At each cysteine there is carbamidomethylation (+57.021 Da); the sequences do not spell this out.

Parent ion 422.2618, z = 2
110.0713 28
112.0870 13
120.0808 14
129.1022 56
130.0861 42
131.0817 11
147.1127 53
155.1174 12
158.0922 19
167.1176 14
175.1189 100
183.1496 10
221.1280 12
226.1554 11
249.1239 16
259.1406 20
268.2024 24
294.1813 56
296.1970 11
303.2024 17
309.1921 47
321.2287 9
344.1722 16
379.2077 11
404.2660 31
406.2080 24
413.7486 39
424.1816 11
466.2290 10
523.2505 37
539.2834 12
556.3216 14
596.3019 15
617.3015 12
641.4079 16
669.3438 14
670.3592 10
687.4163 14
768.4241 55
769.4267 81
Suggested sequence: RNLATIR
Estimated confidence: 90%
Other possibilities: none
PTMs: none | Elemental formula: C35H66N14O10 | Theoretical neutral mass: 842.5086 Da | Share of listed intensity explained: 21% | Bonds covered: 3 of 6 | Source protein: ATP-binding cassette domain-containing protein (GQ588_10265, A0A857DI15)
Fragment ions:
112.09,imm. R-17
158.09,y1-17
175.12,y1
413.75,p-17^2
539.28,b5-17
556.32,b5
687.42,y6

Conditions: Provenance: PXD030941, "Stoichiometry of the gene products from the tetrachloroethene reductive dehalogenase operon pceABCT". Sample from Dehalobacter restrictus. The protein sample was treated with trypsin for digestion. Peptides were fragmented with HCD and the spectra were recorded on Orbitrap Exploris 480.